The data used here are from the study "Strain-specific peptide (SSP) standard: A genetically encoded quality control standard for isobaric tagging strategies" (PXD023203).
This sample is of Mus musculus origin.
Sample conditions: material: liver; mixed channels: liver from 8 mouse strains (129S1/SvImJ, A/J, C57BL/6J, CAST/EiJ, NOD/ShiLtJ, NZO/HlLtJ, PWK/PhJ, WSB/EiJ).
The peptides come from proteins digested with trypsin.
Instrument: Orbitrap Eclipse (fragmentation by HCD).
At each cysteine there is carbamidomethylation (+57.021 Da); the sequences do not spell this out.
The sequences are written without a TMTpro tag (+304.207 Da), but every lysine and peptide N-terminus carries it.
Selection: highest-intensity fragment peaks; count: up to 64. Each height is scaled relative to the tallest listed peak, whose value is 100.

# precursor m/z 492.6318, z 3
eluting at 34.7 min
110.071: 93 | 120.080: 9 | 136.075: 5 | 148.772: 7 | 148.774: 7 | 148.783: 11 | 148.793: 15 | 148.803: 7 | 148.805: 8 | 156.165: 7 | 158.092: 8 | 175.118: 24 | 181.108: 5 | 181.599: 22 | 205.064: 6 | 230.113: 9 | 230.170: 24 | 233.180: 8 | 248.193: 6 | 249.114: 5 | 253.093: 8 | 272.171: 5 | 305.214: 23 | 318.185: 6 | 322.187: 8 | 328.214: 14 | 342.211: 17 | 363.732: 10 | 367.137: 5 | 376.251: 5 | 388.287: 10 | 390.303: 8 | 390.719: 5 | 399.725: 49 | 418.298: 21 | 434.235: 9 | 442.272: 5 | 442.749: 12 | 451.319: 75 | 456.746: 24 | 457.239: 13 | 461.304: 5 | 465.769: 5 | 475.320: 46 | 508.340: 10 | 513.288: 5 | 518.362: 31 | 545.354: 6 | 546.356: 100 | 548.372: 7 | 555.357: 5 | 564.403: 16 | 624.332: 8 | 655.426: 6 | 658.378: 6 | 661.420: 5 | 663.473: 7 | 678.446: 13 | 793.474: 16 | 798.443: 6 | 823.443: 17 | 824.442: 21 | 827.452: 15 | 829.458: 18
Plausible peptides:
- LGAHDNLK, probability 99%
Molecular formula: C53[13C]14H112N14[15N]4O18
Precursor mass error: -1.2 ppm
Intensity explained: 58%
Protein match: Fatty acid-binding protein, intestinal (Fabp2, P55050)
Protein positions: 31-38
Protein's organism: Mus musculus
Order not fixed by the main ion series: none
Annotation:
- imm. H, 110.071
- int HD, 253.093
- cleaved tag, 305.214
- b4++, 342.211
- int HDN, 367.137
- a1, 390.303
- b5-H2O++, 390.719
- b5++, 399.725
- b1, 418.298
- y1, 451.319
- b6++, 456.746
- y5++, 465.769
- b2, 475.320
- b7++, 513.288
- a3, 518.362
- b3, 546.356
- y2, 564.403
- y3-NH3, 661.420
- y3, 678.446
- y4, 793.474
- b5, 798.443